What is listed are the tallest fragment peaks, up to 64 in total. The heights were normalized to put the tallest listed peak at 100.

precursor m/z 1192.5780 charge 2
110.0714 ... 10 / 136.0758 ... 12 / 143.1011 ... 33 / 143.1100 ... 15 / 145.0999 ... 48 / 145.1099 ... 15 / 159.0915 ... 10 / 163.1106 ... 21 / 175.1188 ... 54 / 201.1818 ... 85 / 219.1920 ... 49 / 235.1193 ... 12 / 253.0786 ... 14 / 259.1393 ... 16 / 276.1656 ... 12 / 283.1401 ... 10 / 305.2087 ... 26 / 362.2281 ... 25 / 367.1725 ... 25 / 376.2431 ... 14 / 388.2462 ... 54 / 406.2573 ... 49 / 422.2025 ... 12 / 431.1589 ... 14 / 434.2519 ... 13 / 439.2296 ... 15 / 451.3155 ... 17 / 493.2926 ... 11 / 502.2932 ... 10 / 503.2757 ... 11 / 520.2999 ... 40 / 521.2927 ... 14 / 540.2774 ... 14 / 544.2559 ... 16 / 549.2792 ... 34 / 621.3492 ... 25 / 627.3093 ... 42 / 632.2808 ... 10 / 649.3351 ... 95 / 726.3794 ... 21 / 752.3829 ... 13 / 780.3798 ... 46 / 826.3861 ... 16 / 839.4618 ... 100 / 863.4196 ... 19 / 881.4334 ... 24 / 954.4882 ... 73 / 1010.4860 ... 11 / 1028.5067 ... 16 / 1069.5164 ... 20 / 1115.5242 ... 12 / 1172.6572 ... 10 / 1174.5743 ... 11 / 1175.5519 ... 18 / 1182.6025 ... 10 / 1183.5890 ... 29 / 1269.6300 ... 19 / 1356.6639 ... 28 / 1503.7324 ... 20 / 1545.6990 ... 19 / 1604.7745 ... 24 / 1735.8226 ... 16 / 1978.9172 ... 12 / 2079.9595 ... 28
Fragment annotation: 839.4618 y7, 649.3351 b3, 954.4882 y8, 175.1188 y1, 406.2573 b1, 780.3798 b4, 627.3093 y5, 520.2999 b2, 1183.5890 parent-H2O++, 1356.6639 y12, 621.3492 a3, 1604.7745 y14, 881.4334 b5, 726.3794 y6, 1069.5164 y9, 1503.7324 y13, 863.4196 b5-H2O, 1545.6990 b11, 1269.6300 y11, 1735.8226 y15, 259.1393 y2-NH3, 1028.5067 b6, 439.2296 y3, 540.2774 y4, 276.1656 y2, 1978.9172 y17, 422.2025 y3-NH3, 1115.5242 b7, 136.0758 imm Y, 503.2757 b2-NH3, 1010.4860 b6-H2O, 502.2932 b2-H2O, 1182.6025 y10
Matches:
1. [+304.2054]-TNEMTFSSIDDIVSTYTR (0.99)
PTMs: an iTRAQ 8-plex tag on the N-terminus | Elemental formula: C95[13C]7H162N25[15N]O37S | Calculated mass: 2383.1520 Da | Precursor error: -4.4 ppm | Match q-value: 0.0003 | Protein: SH2 domain-containing protein (C7M84_009507, A0A3R7MXM9) | Taxon: Penaeus vannamei | Order not fixed by the main ion series: none

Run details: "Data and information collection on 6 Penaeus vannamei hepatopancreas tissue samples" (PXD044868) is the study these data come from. Material from Penaeus vannamei was analysed. Sample conditions: material: hepatopancreas; treatment: white spot syndrome virus infection; time: 12 h post infection. Enzymatic digestion was performed using trypsin. What were the spectra measured on? Q Exactive HF.